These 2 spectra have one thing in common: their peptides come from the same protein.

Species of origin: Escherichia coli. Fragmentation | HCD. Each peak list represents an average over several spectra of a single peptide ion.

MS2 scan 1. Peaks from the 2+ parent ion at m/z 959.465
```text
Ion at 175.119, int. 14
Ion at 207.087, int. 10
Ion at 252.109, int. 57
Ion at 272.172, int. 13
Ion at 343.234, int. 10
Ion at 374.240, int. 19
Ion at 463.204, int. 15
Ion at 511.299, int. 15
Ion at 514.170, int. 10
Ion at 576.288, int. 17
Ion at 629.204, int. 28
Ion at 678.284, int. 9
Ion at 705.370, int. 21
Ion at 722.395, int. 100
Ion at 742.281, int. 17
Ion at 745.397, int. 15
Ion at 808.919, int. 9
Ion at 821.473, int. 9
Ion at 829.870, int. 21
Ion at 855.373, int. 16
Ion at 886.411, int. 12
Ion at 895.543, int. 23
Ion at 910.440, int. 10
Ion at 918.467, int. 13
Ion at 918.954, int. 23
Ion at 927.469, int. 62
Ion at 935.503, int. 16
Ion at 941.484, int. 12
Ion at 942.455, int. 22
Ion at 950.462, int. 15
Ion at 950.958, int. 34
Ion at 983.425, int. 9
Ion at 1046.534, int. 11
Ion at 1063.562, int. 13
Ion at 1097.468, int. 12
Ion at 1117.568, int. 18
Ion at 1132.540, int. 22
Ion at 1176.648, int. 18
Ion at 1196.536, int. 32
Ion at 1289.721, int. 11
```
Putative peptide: HNM[Oxidation]DDILQNVPNHNIK
Match confidence: very high
Ions assigned: {"722.395": "y6", "927.469": "parent-CH4SO++", "252.109": "b2", "950.958": "parent-NH3++", "1196.536": "b10", "629.204": "b5", "1132.540": "b10-CH4SO", "829.870": "b14++", "705.370": "y6-NH3", "374.240": "y3", "1176.648": "y10", "576.288": "internal-PNHNI", "742.281": "b6", "855.373": "b7", "935.503": "y8", "950.462": "parent-H2O++", "463.204": "internal-PNHN", "511.299": "y4", "1063.562": "y9", "886.411": "b15++", "1097.468": "b9", "1046.534": "y9-NH3", "1289.721": "y11", "514.170": "b4", "678.284": "b6-CH4SO", "983.425": "b8"}

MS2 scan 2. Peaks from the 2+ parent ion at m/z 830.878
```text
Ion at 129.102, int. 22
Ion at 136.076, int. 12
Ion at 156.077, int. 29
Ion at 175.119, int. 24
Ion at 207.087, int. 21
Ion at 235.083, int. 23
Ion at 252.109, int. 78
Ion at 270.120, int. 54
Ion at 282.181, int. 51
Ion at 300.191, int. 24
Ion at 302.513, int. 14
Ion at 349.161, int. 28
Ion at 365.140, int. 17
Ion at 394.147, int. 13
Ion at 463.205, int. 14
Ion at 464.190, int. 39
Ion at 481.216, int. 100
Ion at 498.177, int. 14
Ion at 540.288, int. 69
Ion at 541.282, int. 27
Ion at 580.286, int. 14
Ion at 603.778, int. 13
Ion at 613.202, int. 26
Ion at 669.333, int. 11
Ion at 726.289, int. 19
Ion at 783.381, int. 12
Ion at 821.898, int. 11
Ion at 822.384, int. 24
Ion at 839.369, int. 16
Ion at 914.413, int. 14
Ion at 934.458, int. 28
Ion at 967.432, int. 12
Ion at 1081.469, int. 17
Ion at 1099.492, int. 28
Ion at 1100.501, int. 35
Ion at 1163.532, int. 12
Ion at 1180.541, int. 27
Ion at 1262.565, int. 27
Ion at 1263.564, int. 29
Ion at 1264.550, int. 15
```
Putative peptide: HNMDDILQNVPNHN
Match confidence: very high
Ions assigned: {"481.216": "y4", "252.109": "b2", "270.120": "y2", "464.190": "y4-NH3", "349.161": "internal-PNH", "1180.541": "b10", "613.202": "b5", "822.384": "y7", "235.083": "b2-NH3", "726.289": "b6", "365.140": "b3-H2O", "1081.469": "b9", "839.369": "b7", "580.286": "y5", "463.205": "y4-H2O", "498.177": "b4", "967.432": "b8"}

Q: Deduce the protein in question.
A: NAD-dependent malic enzyme (maeA, P26616).

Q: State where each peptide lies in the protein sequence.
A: HNMDDILQNVPNHN (133-146), HNMDDILQNVPNHNIK (133-148).

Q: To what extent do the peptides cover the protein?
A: 16 of its 565 residues (3%).